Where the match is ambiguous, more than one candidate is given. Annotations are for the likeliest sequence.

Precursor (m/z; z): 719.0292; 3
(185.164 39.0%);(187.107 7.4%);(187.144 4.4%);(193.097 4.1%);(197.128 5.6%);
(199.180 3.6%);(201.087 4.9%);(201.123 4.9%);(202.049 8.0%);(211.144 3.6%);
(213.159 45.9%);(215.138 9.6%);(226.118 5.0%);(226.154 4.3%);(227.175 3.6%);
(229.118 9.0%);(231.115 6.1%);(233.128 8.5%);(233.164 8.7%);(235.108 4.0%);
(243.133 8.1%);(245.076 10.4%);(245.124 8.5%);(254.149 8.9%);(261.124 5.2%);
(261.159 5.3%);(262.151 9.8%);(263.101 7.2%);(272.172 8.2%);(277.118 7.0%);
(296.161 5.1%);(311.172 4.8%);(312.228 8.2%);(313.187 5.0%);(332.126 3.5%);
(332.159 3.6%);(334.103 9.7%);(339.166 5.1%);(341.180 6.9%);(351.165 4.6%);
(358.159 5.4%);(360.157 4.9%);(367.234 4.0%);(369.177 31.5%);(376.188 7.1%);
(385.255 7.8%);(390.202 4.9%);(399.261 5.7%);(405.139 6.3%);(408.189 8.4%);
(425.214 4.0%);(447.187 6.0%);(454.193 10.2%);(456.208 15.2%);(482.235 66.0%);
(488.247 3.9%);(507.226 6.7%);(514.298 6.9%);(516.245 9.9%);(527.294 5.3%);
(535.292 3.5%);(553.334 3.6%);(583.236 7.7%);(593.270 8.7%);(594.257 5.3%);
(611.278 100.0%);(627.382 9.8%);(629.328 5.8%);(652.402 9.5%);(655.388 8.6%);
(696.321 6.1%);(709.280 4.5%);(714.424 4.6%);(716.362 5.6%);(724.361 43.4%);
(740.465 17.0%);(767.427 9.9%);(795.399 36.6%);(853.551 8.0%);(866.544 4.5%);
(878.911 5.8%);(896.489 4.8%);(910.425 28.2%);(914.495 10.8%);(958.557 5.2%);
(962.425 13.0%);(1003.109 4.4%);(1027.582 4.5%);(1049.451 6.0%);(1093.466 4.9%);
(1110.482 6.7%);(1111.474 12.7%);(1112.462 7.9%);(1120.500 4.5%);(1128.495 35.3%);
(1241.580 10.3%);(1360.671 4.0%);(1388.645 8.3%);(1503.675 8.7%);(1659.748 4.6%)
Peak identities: 611.278 [y5], 482.235 [y4], 213.159 [b2], 724.361 [y6], 185.164 [a2], 795.399 [y7], 1128.495 [y9], 369.177 [PGVD internal], 910.425 [y8], 1111.474 [y9-NH3], 914.495 [b9], 1241.580 [y10], 767.427 [b8], 516.245 [PGVDF internal], 262.151 [y2], 334.103 [W(diox)D internal], 215.138 [IE-CO internal], 652.402 [b7], 254.149 [PGV internal], 593.270 [y5-H2O], 1503.675 [y12], 233.164 [FI-CO internal], 245.124 [y2-NH3], 408.189 [y3-NH3], 1388.645 [y11], 312.228 [b3], 243.133 [IE internal], 187.107 [VS internal], 263.101 [DF internal], 376.188 [DFI internal], 341.180 [VSPG internal], 1110.482 [y9-H2O], 405.139 [W(diox)DA internal], 447.187 [IW(diox)D internal], 629.328 [PGVDFI internal], 878.911 [y15++], 399.261 [b4], 594.257 [DFIW(diox) internal], 261.159 [FI internal], 896.489 [b9-H2O], 1659.748 [y14], 1027.582 [b10], 425.214 [y3], 235.108 [DF-CO internal], 1360.671 [b12], 332.159 [IW(diox) internal], 553.334 [b6]
Candidate: LVVSPGVDFIW(diox)DAIEGYSR
Est. probability: 0.90
Modifications: dioxidation on W11
Share of listed intensity explained: 68%
Backbone bonds with an ion: 16 of 18
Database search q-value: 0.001
Protein match: Sulfide dehydrogenase, flavoprotein subunit (fccB-1, Q8KDN1)
Position in protein: 135-153
Protein's organism: Chlorobaculum tepidum
Order not fixed by the main ion series: L1-V2, S18-R19

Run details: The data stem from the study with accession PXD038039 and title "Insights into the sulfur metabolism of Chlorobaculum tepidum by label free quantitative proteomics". Sample from Chlorobaculum tepidum TLS. Recorded for this sample: material: whole cell lysate; time: 20 hours post incubation. Peptides were produced with trypsin as the protease. These are HCD spectra.